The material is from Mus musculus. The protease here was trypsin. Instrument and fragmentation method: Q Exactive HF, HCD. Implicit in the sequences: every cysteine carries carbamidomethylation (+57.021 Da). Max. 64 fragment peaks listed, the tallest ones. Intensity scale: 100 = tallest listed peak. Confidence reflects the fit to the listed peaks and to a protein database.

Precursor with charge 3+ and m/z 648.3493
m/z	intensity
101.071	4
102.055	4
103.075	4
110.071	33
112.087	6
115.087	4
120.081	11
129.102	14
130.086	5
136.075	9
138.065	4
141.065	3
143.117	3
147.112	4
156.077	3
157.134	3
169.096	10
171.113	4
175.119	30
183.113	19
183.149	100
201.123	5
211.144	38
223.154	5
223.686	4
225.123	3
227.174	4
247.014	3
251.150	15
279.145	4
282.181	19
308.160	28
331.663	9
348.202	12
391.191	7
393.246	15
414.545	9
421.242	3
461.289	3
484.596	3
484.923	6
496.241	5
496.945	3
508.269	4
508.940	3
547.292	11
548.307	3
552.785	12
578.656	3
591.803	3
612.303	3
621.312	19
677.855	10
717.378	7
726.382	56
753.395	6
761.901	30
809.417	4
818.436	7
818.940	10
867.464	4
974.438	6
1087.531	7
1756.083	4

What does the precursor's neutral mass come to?
Using (m/z − 1.00728) × 3, the mass is 1942.026 Da.

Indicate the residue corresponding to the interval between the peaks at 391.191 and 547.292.
Measured gap 156.101 versus residue mass 156.101: a match to arginine (R).

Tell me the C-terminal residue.
Arginine (R)

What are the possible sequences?
(pyro)-QVPIAPLHLSLEDRSER
Match confidence: 0.99

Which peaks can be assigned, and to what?
175.119 y1 | 391.191 y3 | 547.292 y4 | 331.663 y5++ | 496.241 y8++ | 552.785 y9++ | 621.312 y10++ | 677.855 y11++ | 726.382 y12++ | 761.901 y13++ | 818.436 y14++ | 308.160 b3 | 421.242 b4 | 1087.531 y9-NH3 | 612.303 y10-H2O++ | 717.378 y12-H2O++ | 183.113 a2 | 393.246 a4 | 169.096 AP internal | 183.149 PI-CO internal | 201.123 LS internal | 211.144 PI internal | 223.154 LH-CO internal | 251.150 LH internal | 282.181 PIA internal | 348.202 PLH internal | 461.289 PLHL internal | 101.071 immonium Q | 102.055 immonium E | 110.071 immonium H | 112.087 immonium R-NH3 | 818.940 y14++ isotope